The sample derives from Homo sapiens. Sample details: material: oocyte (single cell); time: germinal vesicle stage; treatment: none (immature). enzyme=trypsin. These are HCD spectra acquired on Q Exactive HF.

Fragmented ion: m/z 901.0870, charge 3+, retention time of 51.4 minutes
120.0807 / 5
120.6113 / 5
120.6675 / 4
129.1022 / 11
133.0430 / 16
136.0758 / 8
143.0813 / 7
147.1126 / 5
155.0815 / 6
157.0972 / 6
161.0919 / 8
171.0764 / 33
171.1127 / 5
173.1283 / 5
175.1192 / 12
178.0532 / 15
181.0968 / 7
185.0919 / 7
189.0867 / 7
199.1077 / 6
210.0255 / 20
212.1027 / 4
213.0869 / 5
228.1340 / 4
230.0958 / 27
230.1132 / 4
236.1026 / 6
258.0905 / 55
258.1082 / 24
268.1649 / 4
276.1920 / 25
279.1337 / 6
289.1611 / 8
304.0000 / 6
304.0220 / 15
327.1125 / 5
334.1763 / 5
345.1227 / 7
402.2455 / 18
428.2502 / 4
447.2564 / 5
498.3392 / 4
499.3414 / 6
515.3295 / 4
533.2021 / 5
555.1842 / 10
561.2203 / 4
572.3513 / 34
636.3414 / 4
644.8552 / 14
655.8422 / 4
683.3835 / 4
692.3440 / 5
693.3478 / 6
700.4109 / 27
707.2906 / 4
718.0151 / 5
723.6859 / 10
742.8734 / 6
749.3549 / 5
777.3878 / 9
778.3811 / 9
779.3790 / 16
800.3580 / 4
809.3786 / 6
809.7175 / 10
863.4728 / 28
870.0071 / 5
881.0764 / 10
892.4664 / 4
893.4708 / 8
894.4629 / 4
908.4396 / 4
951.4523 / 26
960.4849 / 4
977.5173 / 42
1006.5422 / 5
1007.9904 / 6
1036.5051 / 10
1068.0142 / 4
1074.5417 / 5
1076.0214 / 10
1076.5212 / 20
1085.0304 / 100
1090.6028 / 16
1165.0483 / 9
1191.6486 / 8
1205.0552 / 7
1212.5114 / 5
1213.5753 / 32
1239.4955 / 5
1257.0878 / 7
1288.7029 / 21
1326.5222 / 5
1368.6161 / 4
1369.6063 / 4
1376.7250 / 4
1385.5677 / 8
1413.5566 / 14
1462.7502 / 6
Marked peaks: 175.1192 is y1 | 289.1611 is y2 | 402.2455 is y3 | 515.3295 is y4 | 572.3513 is y5 | 700.4109 is y6 | 863.4728 is y7 | 977.5173 is y8 | 1090.6028 is y9 | 1191.6486 is y10 | 1288.7029 is y11 | 644.8552 is y11(2+) | 951.4523 is y17(2+) | 1007.9904 is y18(2+) | 1036.5051 is y19(2+) | 1085.0304 is y20(2+) | 1165.0483 is y21(2+) | 1213.5753 is y22(2+) | 809.3786 is y22(3+) | 1257.0878 is y23(2+) | 189.0867 is b2 | 533.2021 is b5 | 800.3580 is b8 | 1239.4955 is b12 | 1326.5222 is b13 | 1413.5566 is b14 | 683.3835 is y6-NH3 | 960.4849 is y8-NH3 | 636.3414 is y11-NH3(2+) | 1076.0214 is y20-H2O(2+) | 1076.5212 is y20-NH3(2+) | 1205.0552 is y22-NH3(2+) | 171.0764 is b2-H2O | 258.1082 is b3-H2O | 161.0919 is a2 | 1385.5677 is a14 | 155.0815 is internal PG | 157.0972 is internal SP-CO | 171.1127 is internal GI | 181.0968 is internal PT-H2O | 185.0919 is internal SP | 199.1077 is internal PT | 228.1340 is internal LN | 230.0958 is internal PC[Carbamidomethyl]-CO | 258.0905 is internal PC[Carbamidomethyl] | 268.1649 is internal PGI | 327.1125 is internal SPC[Carbamidomethyl]-H2O | 345.1227 is internal SPC[Carbamidomethyl] | 133.0430 is C(cam) immonium | 136.0758 is Y immonium | 809.7175 is y22(3+)+i
Suggested sequence: STSPC[Carbamidomethyl]PGISNSESSPTLNYQGILNR and a sodium ion in place of a proton (+21.982 Da), position not fixed by the fragments - good
Source protein: Transducin-like enhancer protein 6 (TLE6, Q9H808)
Residues: 15-39
Measured neutral mass: 2700.239 Da